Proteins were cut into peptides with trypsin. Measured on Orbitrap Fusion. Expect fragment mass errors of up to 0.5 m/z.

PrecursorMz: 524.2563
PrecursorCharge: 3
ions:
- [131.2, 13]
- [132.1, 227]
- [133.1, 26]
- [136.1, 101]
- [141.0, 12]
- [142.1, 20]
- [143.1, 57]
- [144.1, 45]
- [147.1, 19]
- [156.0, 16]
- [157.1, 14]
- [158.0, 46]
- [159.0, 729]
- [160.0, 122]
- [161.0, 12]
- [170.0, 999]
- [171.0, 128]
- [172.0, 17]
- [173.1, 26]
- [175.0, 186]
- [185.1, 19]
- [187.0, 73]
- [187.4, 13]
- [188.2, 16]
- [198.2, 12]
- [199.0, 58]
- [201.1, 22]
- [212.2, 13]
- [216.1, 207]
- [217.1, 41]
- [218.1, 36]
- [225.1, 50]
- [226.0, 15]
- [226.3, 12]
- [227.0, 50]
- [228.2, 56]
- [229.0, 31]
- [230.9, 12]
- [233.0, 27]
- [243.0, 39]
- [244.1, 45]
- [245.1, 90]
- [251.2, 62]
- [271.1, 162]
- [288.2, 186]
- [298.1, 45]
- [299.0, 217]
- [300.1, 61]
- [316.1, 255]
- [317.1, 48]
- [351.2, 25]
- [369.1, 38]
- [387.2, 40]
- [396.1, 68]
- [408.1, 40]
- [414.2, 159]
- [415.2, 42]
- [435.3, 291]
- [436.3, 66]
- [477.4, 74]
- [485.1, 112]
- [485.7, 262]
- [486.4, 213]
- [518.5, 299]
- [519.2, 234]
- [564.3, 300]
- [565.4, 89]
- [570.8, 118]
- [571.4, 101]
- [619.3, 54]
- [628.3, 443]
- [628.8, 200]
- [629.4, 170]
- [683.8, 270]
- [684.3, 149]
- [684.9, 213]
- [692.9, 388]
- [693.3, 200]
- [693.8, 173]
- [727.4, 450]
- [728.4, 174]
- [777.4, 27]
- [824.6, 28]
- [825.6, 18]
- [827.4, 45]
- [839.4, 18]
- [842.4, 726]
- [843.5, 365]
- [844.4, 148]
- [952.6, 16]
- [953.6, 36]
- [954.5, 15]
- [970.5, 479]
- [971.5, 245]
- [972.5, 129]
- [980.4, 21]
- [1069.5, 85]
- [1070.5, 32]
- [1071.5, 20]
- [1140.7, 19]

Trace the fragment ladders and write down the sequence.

Precursor m/z 524.2563 at 3+ works out to 1569.747 Da neutral mass.

y series, reading in from the C-terminus, initial value water plus a proton (19.018):
y1 175.0: +156.0 = R
y2 288.2: +113.2 = L/I
y3 435.3: +147.1 = F
y4 564.3: +129.0 = E
y5 727.4: +163.1 = Y
y6 842.4: +115.0 = D
y7 970.5: +128.1 = K/Q
y8 1069.5: +99.0 = V
From the last y ion up to MH+: 501.3 = residues not identified by this step

Partial sequence: [501.3 Da]V(K/Q)DYEFLR. L is written for L/I.

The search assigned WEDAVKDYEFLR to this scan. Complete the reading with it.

501.3: WEDA, 501.186 by calculation
Calculated mass 1569.746 Da; observed 1569.747 Da.

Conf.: 99%
Marked peaks:
| m/z | ion |
|---|---|
| 175.0 | y1 +R |
| 288.2 | y2 +L |
| 435.3 | y3 +F |
| 564.3 | y4 +E |
| 727.4 | y5 +Y |
| 842.4 | y6 +D |
| 970.5 | y7 +K |
| 485.7 | y7++ |
| 1069.5 | y8 +V |
| 570.8 | y9++ +A |
| 628.3 | y10++ +D |
| 692.9 | y11++ +E |
| 316.1 | b2 +WE |
| 216.1 | b3++ +D |
| 683.8 | y11-H2O++ |
| 298.1 | b2-H2O |
| 827.4 | b7-NH3 |
| 518.5 | prec-H2O+++ |
| 136.1 | imm Y |
| 159.0 | imm W |
| 436.3 | y3 13C |
| 565.4 | y4 13C |
| 728.4 | y5 13C |
| 843.5 | y6 13C |
| 971.5 | y7 13C |
| 1070.5 | y8 13C |